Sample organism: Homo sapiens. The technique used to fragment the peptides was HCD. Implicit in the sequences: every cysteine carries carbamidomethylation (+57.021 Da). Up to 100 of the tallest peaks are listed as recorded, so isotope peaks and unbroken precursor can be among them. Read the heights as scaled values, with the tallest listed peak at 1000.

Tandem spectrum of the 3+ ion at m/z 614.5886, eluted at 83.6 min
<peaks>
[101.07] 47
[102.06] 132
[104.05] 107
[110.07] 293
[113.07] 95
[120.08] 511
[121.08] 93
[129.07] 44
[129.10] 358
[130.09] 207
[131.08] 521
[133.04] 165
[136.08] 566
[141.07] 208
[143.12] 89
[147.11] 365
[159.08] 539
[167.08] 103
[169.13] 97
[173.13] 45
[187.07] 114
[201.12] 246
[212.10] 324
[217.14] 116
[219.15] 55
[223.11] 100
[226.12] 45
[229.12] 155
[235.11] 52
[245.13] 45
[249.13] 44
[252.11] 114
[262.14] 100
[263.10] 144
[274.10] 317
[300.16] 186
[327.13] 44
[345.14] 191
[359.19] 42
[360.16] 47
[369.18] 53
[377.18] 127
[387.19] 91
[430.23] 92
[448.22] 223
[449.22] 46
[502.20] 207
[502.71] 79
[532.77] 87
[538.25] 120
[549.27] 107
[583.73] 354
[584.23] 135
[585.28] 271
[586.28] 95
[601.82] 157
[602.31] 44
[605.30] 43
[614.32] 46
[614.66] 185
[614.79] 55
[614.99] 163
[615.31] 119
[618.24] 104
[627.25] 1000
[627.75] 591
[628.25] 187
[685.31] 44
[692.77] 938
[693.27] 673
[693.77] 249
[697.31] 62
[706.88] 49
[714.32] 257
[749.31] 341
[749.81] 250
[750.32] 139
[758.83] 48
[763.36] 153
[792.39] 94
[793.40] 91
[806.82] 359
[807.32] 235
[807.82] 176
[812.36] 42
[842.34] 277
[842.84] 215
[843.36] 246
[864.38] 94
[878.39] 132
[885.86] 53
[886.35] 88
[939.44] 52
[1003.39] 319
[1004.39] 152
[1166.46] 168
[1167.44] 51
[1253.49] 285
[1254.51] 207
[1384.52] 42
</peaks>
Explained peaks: 377.18 -> y3+, 448.22 -> y4+, 585.28 -> y5+, 714.32 -> y6+, 1003.39 -> y8+, 502.20 -> y8++, 1166.46 -> y9+, 583.73 -> y9++, 1253.49 -> y10+, 627.25 -> y10++, 1384.52 -> y11+, 692.77 -> y11++, 749.31 -> y12++, 806.82 -> y13++, 842.34 -> y14++, 885.86 -> y15++, 159.08 -> b2+, 345.14 -> b4+, 618.24 -> y10-H2O++, 141.07 -> b2-H2O+, 212.10 -> b3-H2O+, 327.13 -> b4-H2O+, 131.08 -> a2+, 187.07 -> int(AD), 201.12 -> int(DL-CO), 217.14 -> int(LM-CO), 229.12 -> int(DL), 245.13 -> int(LM), 274.10 -> int(SAD), 300.16 -> int(ADL), 360.16 -> int(DLM), 387.19 -> int(SADL), 102.06 -> immonium E, 104.05 -> immonium M, 110.07 -> immonium H, 133.04 -> immonium C(cam), 136.08 -> immonium Y, 449.22 -> y4+ M+1, 502.71 -> y8++ M+1, 584.23 -> y9++ M+1, 586.28 -> y5+ M+1, 627.75 -> y10++ M+1, 628.25 -> y10++ M+2, 693.27 -> y11++ M+1, 693.77 -> y11++ M+2, 749.81 -> y12++ M+1, 750.32 -> y12++ M+2, 807.32 -> y13++ M+1, 807.82 -> y13++ M+2, 842.84 -> y14++ M+1, 1004.39 -> y8+ M+1, 1254.51 -> y10+ M+1
Candidates:
1) ASADLMSYCEEHARSD [99%]
Molecular formula: C73H112N22O30S2
Precursor mass error: +4.5 ppm
Protein's organism: Homo sapiens
Order not fixed by the main ion series: C9-E10, R14-D16